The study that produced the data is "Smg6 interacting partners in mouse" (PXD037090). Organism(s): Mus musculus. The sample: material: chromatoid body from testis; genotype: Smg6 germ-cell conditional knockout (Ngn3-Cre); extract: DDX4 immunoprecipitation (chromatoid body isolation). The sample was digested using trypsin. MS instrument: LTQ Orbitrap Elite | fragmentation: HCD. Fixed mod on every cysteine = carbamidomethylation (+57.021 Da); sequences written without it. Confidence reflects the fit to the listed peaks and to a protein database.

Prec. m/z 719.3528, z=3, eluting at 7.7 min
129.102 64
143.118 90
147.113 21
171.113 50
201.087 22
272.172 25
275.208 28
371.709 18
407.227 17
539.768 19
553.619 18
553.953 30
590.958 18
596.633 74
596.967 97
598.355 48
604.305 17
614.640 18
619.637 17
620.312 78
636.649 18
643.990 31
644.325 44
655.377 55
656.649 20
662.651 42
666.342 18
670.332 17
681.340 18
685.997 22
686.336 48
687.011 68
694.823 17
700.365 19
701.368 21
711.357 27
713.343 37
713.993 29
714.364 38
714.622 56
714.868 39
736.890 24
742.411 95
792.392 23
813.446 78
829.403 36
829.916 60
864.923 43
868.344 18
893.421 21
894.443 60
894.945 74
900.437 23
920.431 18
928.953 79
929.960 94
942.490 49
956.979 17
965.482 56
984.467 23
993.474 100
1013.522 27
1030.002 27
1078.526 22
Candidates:
* AVEGAAGKQHESQAMEEGKAK	probable
Mods: none
Molecular formula: C88H146N28O33S
Precursor mass error: +1.8 ppm
Species: Mus musculus
Precursor neutral mass: 2155.037 Da
Residues the ladder does not order: A1-V2, G7-E11, S12-A14, M15-A20
Ions assigned: 129.102 is y1-H2O, 143.118 is a2, 147.113 is y1, 171.113 is b2, 539.768 is b11²⁺, 619.637 is y18³⁺, 644.325 is y6-NH3, 662.651 is y19³⁺, 713.343 is prec-H2O³⁺, 792.392 is y7, 829.403 is y15²⁺, 864.923 is y16²⁺, 900.437 is y17²⁺, 920.431 is y18-NH3²⁺, 928.953 is y18²⁺, 984.467 is y19-H2O²⁺, 993.474 is y19²⁺, 1078.526 is b11